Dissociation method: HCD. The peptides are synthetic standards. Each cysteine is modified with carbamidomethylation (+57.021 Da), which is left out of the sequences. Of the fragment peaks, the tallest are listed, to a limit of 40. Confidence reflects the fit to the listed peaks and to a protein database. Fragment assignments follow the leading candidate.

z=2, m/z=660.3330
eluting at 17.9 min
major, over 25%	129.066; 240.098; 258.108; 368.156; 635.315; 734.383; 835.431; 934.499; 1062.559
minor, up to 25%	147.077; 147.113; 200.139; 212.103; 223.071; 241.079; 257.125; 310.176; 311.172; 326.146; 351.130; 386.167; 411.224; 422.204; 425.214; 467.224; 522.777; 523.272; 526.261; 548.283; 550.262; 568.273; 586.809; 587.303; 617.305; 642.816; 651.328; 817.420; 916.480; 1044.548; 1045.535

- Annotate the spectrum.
  147.11 [y_1] | 240.10 [b_2-H2O] | 241.08 [b_2-NH3] | 257.13 [QQ internal] | 258.11 [b_2] | 310.18 [y_2] | 326.15 [SHT internal] | 368.16 [b_3-H2O] | 386.17 [b_3] | 411.22 [y_3] | 425.21 [TVSH internal] | 467.22 [b_4-H2O] | 522.78 [y_9-H2O++] | 523.27 [y_9-NH3++] | 548.28 [y_4] | 568.27 [b_5-H2O] | 586.81 [y_10-H2O++] | 587.30 [y_10-NH3++] | 617.31 [y_5-H2O] | 635.32 [y_5] | 651.33 [prec-H2O++] | 734.38 [y_6] | 817.42 [y_7-H2O] | 835.43 [y_7] | 916.48 [y_8-H2O] | 934.50 [y_8] | 1044.55 [y_9-H2O] | 1045.54 [y_9-NH3] | 1062.56 [y_9]

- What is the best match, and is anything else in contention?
  EQQVTVSHTYK, 99%

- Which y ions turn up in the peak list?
  y1, y2, y3, y4, y5, y6, y7, y8 and y9.